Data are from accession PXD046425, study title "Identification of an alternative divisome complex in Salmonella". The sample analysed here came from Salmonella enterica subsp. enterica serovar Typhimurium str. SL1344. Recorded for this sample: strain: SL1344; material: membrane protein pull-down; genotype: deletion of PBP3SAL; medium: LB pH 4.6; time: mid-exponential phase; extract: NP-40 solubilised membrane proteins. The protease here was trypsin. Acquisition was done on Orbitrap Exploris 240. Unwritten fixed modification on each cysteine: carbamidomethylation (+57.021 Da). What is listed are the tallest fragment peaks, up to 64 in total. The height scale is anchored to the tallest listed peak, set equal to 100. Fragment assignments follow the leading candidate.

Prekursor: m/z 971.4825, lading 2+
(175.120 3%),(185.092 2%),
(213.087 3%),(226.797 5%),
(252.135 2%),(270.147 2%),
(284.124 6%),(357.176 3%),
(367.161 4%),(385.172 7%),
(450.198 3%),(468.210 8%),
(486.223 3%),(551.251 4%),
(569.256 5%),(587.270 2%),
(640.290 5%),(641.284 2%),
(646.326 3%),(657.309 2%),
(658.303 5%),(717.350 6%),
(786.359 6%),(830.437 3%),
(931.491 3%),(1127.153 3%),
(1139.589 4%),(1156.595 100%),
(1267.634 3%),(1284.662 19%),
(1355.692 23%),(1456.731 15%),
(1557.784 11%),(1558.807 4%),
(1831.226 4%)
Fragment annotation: y1 at 175.120 | y5 at 646.326 | y6 at 717.350 | y7 at 830.437 | y8 at 931.491 | y10 at 1156.595 | y11 at 1284.662 | y12 at 1355.692 | y13 at 1456.731 | y14 at 1557.784 | b2 at 213.087 | b3 at 284.124 | b4 at 385.172 | b5 at 486.223 | b6 at 587.270 | b7 at 658.303 | b8 at 786.359 | y10-NH3 at 1139.589 | y11-NH3 at 1267.634 | b4-H2O at 367.161 | b5-H2O at 468.210 | b6-H2O at 569.256 | b7-H2O at 640.290 | a2 at 185.092 | a4 at 357.176 | internal PAT-H2O at 252.135 | internal PAT at 270.147
First choice: DPATTTAQPQTLAQEVDR (99%)
Calculated monoisotopic mass: 1940.9439 Da
Error: +3.3 ppm
Matched intensity: 90%
Bonds covered: 12 of 17
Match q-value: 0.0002
Neutral mass: 1940.950 Da
Residues whose order the peaks leave open: D1-P2, P9-Q10, Q14-D17